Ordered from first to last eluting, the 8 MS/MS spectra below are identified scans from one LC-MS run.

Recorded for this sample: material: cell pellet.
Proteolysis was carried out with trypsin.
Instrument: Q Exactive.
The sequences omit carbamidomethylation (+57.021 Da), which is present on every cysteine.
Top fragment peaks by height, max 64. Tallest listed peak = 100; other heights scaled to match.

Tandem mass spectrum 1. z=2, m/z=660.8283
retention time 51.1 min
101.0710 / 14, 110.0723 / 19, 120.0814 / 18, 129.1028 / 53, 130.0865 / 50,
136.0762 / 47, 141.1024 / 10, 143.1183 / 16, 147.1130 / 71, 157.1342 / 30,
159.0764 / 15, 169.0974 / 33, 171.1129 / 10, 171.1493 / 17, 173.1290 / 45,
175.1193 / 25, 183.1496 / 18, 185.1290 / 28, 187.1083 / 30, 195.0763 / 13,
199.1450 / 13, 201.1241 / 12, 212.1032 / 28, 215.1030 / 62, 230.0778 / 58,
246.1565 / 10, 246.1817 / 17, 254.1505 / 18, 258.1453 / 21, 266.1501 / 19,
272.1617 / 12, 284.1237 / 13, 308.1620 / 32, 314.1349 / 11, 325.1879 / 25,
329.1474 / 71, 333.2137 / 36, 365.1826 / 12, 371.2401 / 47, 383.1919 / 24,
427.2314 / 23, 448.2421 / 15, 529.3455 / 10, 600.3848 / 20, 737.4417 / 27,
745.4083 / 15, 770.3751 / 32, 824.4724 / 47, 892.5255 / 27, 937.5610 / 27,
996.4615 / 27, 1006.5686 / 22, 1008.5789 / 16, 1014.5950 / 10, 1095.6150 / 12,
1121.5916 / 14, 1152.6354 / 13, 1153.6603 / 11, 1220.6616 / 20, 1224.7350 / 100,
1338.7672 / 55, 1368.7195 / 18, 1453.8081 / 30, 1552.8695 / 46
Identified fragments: 147.11 -> y1 +K | 770.38 -> y6 | 996.46 -> y8 +PE | 212.10 -> b2 +NP | 325.19 -> b3 +L | 129.10 -> y1-H2O | 130.09 -> y1-NH3 | 195.08 -> b2-NH3 | 308.16 -> b3-NH3 | 120.08 -> imm. F | 136.08 -> imm. Y
Top candidate: NPLPEPTDFYK, probability 0.90
Chemical formula: C62H89N13O19; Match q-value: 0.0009; Neutral mass: 1319.642 Da
Probable second peptide in the scan: LASAVVADTGSALSHAAIVAR/3 at m/z 660.70, with 175.12 -> y1 | 185.13 -> b2 | 246.16 -> y2 | 272.16 -> b3 | 529.35 -> y5 | 600.38 -> y6 | 737.44 -> y7 | 824.47 -> y8 | 937.56 -> y9 | 1368.72 -> y14

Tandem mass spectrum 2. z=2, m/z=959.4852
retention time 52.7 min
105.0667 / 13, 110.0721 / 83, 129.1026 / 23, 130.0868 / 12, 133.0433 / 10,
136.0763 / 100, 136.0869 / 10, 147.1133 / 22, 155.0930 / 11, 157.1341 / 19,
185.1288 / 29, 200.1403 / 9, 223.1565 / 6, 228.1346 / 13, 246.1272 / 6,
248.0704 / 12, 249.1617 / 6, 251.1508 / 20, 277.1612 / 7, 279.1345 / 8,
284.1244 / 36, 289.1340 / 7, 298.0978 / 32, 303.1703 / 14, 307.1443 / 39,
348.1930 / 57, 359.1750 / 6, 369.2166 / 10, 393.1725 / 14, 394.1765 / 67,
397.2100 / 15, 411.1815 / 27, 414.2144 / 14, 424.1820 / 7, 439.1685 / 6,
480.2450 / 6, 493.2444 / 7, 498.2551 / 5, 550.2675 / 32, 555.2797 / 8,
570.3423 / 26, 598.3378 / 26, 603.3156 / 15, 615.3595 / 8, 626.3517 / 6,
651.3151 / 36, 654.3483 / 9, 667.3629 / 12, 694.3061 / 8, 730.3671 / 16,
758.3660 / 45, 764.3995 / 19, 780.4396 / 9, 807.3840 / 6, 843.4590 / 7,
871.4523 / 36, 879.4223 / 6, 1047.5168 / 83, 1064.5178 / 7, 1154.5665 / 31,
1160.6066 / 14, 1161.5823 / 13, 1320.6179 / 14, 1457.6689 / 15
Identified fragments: 147.11 -> y1 +K | 307.14 -> y2 +C | 394.18 -> y3 +S | 493.24 -> y4 +V | 550.27 -> y5 +G | 651.32 -> y6 +T | 764.40 -> y7 +I | 879.42 -> y8 +D | 1047.52 -> y10 +PA | 1160.61 -> y11 +L | 185.13 -> b2 +AL | 348.19 -> b3 +Y | 598.34 -> b5 +LH | 758.37 -> b6 +C | 871.45 -> b7 +L | 1154.57 -> b10 +PAD | 129.10 -> y1-H2O | 130.09 -> y1-NH3 | 289.13 -> y2-H2O | 157.13 -> a2 | 570.34 -> a5 | 843.46 -> a7 | 223.16 -> LH-CO internal | 248.07 -> SC internal | 251.15 -> LH internal | 284.12 -> PAD internal | 298.10 -> HC internal | 397.21 -> LPAD internal | 411.18 -> LHC internal | 414.21 -> YLH internal | 498.26 -> PADIT internal | 555.28 -> PADITG internal | 110.07 -> imm. H | 133.04 -> imm. C(cam) | 136.08 -> imm. Y
Top candidate: ALYLHCLPADITGVSCK, probability 0.99
Chemical formula: C84H136N22O25S2; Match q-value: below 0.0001; Neutral mass: 1916.956 Da

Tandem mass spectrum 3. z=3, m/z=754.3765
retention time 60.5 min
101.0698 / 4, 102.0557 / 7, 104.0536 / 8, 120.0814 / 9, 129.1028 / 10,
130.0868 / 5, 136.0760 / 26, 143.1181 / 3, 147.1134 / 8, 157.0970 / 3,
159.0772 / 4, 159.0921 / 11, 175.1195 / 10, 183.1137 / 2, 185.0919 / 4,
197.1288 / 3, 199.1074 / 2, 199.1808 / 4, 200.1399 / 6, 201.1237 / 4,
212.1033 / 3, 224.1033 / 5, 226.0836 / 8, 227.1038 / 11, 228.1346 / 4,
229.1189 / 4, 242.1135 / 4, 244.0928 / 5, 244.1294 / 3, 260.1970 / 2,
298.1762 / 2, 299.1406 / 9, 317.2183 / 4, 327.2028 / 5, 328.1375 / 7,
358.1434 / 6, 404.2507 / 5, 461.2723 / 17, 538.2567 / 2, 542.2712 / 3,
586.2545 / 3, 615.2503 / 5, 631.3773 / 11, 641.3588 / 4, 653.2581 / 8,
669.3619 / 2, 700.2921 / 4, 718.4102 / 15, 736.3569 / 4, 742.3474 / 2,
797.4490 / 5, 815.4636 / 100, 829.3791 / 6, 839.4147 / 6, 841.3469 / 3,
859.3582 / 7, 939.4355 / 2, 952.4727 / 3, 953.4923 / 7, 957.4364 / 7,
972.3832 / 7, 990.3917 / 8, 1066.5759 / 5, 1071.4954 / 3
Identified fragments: 175.12 -> y1 +R | 542.27 -> y4 +YGF | 742.35 -> y6 +AE | 829.38 -> y7 +S | 957.44 -> y8 +Q | 197.13 -> b2-H2O | 298.18 -> b3-H2O | 101.07 -> imm. Q | 102.06 -> imm. E | 120.08 -> imm. F | 136.08 -> imm. Y
Top candidate: LTTVSPTYAQEIQSAEYGFR, probability 0.90
Chemical formula: C101H153N25O34; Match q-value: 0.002; Neutral mass: 2260.108 Da
Probable second peptide in the scan: TGSWGGSPEMVENIPSGIGSGLK/3 at m/z 754.04, with 147.11 -> y1 | 159.08 -> b2 | 260.20 -> y2 | 317.22 -> y3 | 404.25 -> y4 | 461.27 -> y5 | 631.38 -> y7 | 718.41 -> y8 | 859.36 -> b9 | 990.39 -> b10

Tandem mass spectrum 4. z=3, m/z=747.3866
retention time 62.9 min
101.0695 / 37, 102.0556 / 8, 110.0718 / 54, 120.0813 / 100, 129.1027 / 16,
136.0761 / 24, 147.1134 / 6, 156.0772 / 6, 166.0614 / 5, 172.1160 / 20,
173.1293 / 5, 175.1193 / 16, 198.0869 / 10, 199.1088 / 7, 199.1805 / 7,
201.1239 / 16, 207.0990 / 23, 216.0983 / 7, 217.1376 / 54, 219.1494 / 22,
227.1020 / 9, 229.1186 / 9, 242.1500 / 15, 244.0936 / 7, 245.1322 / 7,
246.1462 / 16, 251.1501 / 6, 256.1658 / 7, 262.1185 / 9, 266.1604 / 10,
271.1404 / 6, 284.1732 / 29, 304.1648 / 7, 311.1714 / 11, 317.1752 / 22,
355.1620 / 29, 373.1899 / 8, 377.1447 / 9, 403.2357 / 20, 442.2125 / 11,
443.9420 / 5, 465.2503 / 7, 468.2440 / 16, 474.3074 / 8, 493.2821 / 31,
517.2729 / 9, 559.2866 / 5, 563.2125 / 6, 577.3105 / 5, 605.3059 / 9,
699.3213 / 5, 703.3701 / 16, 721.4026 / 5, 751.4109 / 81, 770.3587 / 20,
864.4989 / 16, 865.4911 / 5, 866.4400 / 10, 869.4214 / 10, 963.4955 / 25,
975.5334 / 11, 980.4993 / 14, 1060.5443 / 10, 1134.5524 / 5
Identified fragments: 147.11 -> y1 +K | 284.17 -> y2 +H | 751.41 -> y6 | 864.50 -> y7 +L | 245.13 -> b2 +ML | 373.19 -> b3 +Q | 129.10 -> y1-H2O | 266.16 -> y2-H2O | 975.53 -> y8-NH3 | 442.21 -> b4-H2O | 217.14 -> a2 | 355.16 -> PEQ internal | 377.14 -> FND internal | 468.24 -> QLPE internal | 605.31 -> PEQIH internal | 102.06 -> imm. E | 110.07 -> imm. H | 120.08 -> imm. F
Top candidate: MLQSIFNDADIQLPEQIHK, probability 0.90
Chemical formula: C99H158N26O31S; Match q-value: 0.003; Neutral mass: 2239.138 Da
Probable second peptide in the scan: ENFILHYNFPPYSVGEVGR/3 at m/z 746.71, with 175.12 -> y1 | 244.09 -> b2 | 517.27 -> y5 | 703.37 -> y7 | 866.44 -> y8 | 963.50 -> y9 | 1060.54 -> y10

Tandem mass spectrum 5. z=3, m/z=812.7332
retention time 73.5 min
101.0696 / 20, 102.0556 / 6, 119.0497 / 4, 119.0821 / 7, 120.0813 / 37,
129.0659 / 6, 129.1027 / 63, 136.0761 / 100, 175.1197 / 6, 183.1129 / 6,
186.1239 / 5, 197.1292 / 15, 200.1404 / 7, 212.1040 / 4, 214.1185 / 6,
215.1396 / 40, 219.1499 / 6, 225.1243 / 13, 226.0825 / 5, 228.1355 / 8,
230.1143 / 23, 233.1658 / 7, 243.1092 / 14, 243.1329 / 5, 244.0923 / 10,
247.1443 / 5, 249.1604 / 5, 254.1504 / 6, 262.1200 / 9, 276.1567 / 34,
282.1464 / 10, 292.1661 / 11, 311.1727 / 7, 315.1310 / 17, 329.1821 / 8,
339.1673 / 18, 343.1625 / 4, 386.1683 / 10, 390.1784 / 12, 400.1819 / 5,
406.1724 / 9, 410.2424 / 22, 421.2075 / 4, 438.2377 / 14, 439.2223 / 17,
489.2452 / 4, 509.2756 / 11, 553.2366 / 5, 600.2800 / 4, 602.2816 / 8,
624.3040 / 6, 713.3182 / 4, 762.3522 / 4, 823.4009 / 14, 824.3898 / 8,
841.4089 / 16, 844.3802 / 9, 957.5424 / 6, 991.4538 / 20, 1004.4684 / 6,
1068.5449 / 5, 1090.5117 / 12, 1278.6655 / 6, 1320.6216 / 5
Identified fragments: 276.16 -> y2 +KE | 439.22 -> y3 +Y | 602.28 -> y4 +Y | 844.38 -> y6 +NQ | 991.45 -> y7 +F | 1090.51 -> y8 +V | 243.13 -> b2 +EL | 841.41 -> b9 | 1004.47 -> b10 +Y | 421.21 -> y3-H2O | 713.32 -> y5-NH3 | 225.12 -> b2-H2O | 282.15 -> b3-H2O | 339.17 -> b4-H2O | 438.24 -> b5-H2O | 509.28 -> b6-H2O | 624.30 -> b7-H2O | 823.40 -> b9-H2O | 824.39 -> b9-NH3 | 102.06 -> a1 | 215.14 -> a2 | 200.14 -> QV-CO internal | 212.10 -> TQ-H2O internal | 214.12 -> GGV internal | 219.15 -> VF-CO internal | 228.14 -> QV internal | 230.11 -> TQ internal | 243.11 -> NQ internal | 244.09 -> DQ internal | 247.14 -> VF internal | 262.12 -> FN internal | 292.17 -> YK internal | 311.17 -> TQV-H2O internal | 315.13 -> ADQ internal | 329.18 -> TQV internal | 343.16 -> GVAD internal | 386.17 -> ADQA internal | 390.18 -> FNQ internal | 406.17 -> NQY internal | 489.25 -> QVFN internal | 553.24 -> FNQY internal | 101.07 -> imm. Q | 120.08 -> imm. F | 136.08 -> imm. Y
Top candidate: ELGGVADQAYITQVFNQYYKE, probability 0.90
Chemical formula: C111H162N26O36; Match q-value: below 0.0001; Neutral mass: 2435.178 Da

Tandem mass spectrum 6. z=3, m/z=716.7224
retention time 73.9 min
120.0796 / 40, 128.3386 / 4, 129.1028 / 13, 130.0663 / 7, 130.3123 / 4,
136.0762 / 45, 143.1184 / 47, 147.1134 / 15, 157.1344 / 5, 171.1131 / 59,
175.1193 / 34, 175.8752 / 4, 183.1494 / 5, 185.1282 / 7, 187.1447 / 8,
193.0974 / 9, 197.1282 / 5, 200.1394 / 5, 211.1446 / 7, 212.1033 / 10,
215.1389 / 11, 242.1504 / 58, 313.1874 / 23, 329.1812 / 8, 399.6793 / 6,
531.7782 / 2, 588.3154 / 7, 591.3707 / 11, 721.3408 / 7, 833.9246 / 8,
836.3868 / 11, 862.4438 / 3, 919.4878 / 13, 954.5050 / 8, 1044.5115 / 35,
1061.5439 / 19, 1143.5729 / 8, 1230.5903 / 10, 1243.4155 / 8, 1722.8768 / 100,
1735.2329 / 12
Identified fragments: 175.12 -> y1 +R | 591.37 -> y4 +RFL | 1061.54 -> y8 | 1722.88 -> y14 | 171.11 -> b2 +GI | 242.15 -> b3 +A | 313.19 -> b4 +A | 1044.51 -> y8-NH3 | 143.12 -> a2 | 157.13 -> IA-CO internal | 183.15 -> IP-CO internal | 185.13 -> IA internal | 187.14 -> TL-CO internal | 197.13 -> TL-H2O internal | 211.14 -> IP internal | 215.14 -> TL internal | 329.18 -> TLN internal | 120.08 -> imm. F | 136.08 -> imm. Y
Top candidate: GIAALGYTLNIPEEDRFLR, probability 0.90
Chemical formula: C97H154N26O29; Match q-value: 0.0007; Neutral mass: 2147.145 Da

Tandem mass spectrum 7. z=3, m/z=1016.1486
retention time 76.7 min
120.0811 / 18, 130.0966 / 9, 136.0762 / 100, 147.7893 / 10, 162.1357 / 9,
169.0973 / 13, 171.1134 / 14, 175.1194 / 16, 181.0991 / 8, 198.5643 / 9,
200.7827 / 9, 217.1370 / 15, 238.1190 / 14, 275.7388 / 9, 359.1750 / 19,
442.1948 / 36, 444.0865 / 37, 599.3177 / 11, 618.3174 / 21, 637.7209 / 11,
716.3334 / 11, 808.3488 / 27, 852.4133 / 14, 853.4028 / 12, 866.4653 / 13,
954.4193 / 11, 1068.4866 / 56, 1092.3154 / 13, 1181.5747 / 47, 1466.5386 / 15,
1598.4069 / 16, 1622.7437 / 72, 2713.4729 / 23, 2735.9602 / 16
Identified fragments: 175.12 -> y1 +R | 618.32 -> y5 | 852.41 -> y7 +YA | 1068.49 -> y9 +SE | 1181.57 -> y10 +L | 359.18 -> b3 +MIN | 808.35 -> b8 | 1622.74 -> b16 | 217.14 -> a2 | 169.10 -> PA internal | 442.19 -> PTNE internal | 120.08 -> imm. F | 136.08 -> imm. Y
Top candidate: MINMGGGFPASYVVPTNELSEYASEINR, probability 0.90
Chemical formula: C133H204N34O44S2; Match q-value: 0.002; Neutral mass: 3045.424 Da

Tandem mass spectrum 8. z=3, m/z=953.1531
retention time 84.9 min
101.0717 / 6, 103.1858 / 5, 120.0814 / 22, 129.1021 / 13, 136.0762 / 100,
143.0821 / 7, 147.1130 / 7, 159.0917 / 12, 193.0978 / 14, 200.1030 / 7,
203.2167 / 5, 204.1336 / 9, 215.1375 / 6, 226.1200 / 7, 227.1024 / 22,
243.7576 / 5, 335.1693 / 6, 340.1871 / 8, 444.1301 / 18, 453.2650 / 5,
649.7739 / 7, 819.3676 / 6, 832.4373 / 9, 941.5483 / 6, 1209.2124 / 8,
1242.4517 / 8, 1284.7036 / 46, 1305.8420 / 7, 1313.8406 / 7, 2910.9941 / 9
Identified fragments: 147.11 -> y1 +K | 204.13 -> y2 +G | 832.44 -> y8 | 1284.70 -> y12 | 143.08 -> b2 +AA | 200.10 -> b3 +G | 819.37 -> b9 | 129.10 -> y1-H2O | 227.10 -> PE internal | 340.19 -> LPE internal | 101.07 -> imm. Q | 136.08 -> imm. Y
Top candidate: AAGYADQAAIYDSYLPEILNAVTKDGK, probability 0.90
Chemical formula: C128H197N31O43; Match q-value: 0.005; Neutral mass: 2856.437 Da